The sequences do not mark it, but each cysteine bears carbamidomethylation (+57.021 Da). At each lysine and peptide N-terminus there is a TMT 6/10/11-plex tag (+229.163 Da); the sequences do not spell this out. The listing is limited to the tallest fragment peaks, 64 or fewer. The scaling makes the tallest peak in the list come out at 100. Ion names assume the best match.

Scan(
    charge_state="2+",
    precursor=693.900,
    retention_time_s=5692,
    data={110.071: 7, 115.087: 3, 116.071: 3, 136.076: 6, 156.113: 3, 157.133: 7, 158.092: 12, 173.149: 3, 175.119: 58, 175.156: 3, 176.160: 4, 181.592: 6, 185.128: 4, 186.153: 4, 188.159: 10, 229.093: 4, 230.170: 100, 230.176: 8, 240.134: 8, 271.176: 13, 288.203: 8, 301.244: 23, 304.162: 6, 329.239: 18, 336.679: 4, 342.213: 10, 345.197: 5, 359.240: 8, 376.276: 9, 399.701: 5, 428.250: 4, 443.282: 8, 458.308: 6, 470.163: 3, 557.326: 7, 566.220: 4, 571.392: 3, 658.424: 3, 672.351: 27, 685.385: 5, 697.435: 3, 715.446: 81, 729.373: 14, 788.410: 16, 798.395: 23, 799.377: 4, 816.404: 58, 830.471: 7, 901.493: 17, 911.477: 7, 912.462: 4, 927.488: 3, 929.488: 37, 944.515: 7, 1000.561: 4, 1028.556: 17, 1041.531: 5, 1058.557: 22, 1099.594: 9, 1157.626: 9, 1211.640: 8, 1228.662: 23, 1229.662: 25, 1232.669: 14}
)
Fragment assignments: y1 at 175.119, y2 at 288.203, y3 at 359.240, y4 at 458.308, y5 at 571.392, y6 at 658.424, y7 at 715.446, y8 at 830.471, y9 at 944.515, y10 at 1058.557, b1 at 329.239, b2 at 443.282, b3 at 557.326, b4 at 672.351, b5 at 729.373, b6 at 816.404, b7 at 929.488, b8 at 1028.556, b9 at 1099.594, y1-NH3 at 158.092, y2-NH3 at 271.176, y3-NH3 at 342.213, y7-H2O at 697.435, y9-NH3 at 927.488, y10-NH3 at 1041.531, b6-H2O at 798.395, b6-NH3 at 799.377, b7-H2O at 911.477, b7-NH3 at 912.462, a1 at 301.244, a6 at 788.410, a7 at 901.493, a8 at 1000.561, prec-NH3 2+ at 685.385, int(AL-CO) at 157.133, int(AL) at 185.128, int(NN) at 229.093, intact tag at 230.170
Best candidate: VNNDGSLVALR
Reliability: 99%
Modified residues: only the fixed ones
Explained intensity: 78%
Observed mass: 1385.785 Da

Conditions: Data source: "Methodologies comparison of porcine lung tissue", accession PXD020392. organism=Sus scrofa domesticus. Sample conditions: material: lung tissue; tmt mix: control and hydrogen sulfide inhalation lung samples; fraction: fraction 4. The digestion used trypsin. Instrument and fragmentation method: Orbitrap Fusion Lumos, HCD.